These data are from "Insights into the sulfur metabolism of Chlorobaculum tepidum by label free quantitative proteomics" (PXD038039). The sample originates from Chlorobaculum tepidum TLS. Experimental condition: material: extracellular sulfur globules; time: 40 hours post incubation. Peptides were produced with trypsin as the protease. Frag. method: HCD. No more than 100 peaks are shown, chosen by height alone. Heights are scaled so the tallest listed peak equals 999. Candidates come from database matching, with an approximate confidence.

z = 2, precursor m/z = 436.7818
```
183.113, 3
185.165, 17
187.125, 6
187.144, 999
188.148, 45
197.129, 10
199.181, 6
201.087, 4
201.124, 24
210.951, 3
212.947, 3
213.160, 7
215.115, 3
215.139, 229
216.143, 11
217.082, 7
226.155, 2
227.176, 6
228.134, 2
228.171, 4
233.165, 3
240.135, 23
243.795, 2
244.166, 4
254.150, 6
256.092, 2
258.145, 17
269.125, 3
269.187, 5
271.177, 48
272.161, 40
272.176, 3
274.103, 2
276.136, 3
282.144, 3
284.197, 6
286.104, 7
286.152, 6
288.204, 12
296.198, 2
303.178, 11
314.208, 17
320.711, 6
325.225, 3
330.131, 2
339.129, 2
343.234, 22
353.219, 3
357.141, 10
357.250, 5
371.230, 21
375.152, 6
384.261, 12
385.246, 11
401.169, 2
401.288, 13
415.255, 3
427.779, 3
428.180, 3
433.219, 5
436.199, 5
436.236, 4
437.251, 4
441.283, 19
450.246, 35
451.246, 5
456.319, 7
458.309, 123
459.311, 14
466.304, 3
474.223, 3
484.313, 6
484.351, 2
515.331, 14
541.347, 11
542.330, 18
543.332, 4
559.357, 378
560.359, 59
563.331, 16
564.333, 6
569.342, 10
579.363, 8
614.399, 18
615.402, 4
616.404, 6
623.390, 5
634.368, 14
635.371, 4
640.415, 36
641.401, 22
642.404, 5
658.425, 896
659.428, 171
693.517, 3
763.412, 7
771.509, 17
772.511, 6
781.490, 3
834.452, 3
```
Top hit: TIVTGLLR
Estimated confidence: 0.99
PTMs: none | Calculated mass: 871.5491 Da | Error: -0.1 ppm | Share of listed intensity explained: 91% | Protein match: beta-N-acetylhexosaminidase (nagA, Q8KAN2) | Position in protein: 272-279 | Precursor neutral mass: 871.549 Da | Residues the ladder does not order: L7-R8
Assignments: int VT-H2O = 183.113; int IV-CO = 185.165; a2 = 187.144; a2 iso1 = 188.148; b2-H2O = 197.129; int LL-CO = 199.181; int VT = 201.124; int IV = 213.160; b2 = 215.139; b2 iso1 = 216.143; int LL = 227.176; int VTG-H2O = 240.135; int TGL-H2O = 254.150; int VTG = 258.145; y2-NH3 = 271.177; int TGL = 272.161; int GLL = 284.197; y2 = 288.204; b3-H2O = 296.198; b3 = 314.208; y6-H2O(2+) = 320.711; int IVTG = 371.230; y3-NH3 = 384.261; int TGLL = 385.246; y3 = 401.288; b4 = 415.255; p-H2O(2+) = 427.779; y4-NH3 = 441.283; y4 = 458.309; y4 iso1 = 459.311; y5-H2O = 541.347; y5-NH3 = 542.330; y5-NH3 iso1 = 543.332; y5 = 559.357; y5 iso1 = 560.359; y6-H2O = 640.415; y6-NH3 = 641.401; y6-NH3 iso1 = 642.404; y6 = 658.425; y6 iso1 = 659.428; y7 = 771.509; y7 iso1 = 772.511